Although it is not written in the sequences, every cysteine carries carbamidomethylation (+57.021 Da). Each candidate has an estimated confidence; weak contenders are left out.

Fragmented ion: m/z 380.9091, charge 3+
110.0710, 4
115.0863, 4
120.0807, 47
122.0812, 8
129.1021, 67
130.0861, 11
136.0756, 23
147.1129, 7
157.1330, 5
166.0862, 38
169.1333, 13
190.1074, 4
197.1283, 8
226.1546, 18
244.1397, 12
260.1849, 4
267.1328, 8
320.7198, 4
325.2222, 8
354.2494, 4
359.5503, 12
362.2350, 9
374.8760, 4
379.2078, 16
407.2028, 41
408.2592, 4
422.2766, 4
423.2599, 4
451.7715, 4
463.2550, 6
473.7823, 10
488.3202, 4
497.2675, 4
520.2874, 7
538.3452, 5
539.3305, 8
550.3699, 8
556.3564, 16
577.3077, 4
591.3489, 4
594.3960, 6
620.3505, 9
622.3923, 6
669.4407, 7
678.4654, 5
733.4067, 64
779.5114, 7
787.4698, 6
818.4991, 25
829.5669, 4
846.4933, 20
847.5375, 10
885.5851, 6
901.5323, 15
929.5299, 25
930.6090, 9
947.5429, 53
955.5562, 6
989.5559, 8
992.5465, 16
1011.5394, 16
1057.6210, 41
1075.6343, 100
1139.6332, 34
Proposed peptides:
* KPKPVKPVTF (0.99)
Modified residues: none; Elemental formula: C56H93N13O12; Mass error: -1.0 ppm; Explained intensity: 15%; Bond coverage: 6 of 9; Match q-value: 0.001; Source protein: CDK-activating kinase assembly factor MAT1 (MNAT1, P51948); Protein positions: 214-223
Matched peaks: 120.0807 (imm. F), 166.0862 (y1), 226.1546 (b2), 267.1328 (y2), 354.2494 (b3), 463.2550 (y4), 488.3202 (b9(2+)), 550.3699 (b5), 591.3489 (y5), 678.4654 (b6), 787.4698 (y7)

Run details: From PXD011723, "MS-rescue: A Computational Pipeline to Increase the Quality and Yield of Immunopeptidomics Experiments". Biological source: Homo sapiens. The workflow contained no protease digestion step. Tandem mass spectra were obtained on Orbitrap Fusion Lumos.